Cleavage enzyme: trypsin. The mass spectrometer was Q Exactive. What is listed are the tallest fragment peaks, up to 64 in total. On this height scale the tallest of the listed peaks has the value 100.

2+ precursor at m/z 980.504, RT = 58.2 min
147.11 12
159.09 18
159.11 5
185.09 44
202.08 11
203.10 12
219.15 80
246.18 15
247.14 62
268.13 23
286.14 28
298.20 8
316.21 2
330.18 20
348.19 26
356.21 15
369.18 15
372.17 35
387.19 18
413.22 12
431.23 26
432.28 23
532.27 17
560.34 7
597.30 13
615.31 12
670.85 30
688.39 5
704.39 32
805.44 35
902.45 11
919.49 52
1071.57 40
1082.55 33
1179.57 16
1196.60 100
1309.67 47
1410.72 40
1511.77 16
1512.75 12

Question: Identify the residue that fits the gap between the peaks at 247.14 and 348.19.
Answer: The residue matching the gap of 101.05 is threonine (T), residue mass 101.05.

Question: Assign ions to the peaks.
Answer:
mz,ion
147.11,y1
185.09,int TT-H2O
203.10,int TT
219.15,a2
246.18,y2
247.14,b2
330.18,b3-H2O
348.19,b3
431.23,b4-H2O
432.28,y4
532.27,b5-H2O
560.34,y5
704.39,y7
805.44,y8
919.49,y9
1082.55,y10
1179.57,y11-NH3
1196.60,y11
1309.67,y12
1410.72,y13
1511.77,y14

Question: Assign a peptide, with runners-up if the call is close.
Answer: FVTTTTINYNTGSQSVVK [0.99]

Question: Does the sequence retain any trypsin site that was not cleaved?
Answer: No missed sites.

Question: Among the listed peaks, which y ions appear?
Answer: y1, y2, y4, y5, y7, y8, y9, y10, y11, y12, y13 and y14.

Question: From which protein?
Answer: Cytochrome b561 and DOMON domain-containing protein At3g07570 (At3g07570, Q0WRW8), residues 185 to 202; number of other genes with the same peptide: 2.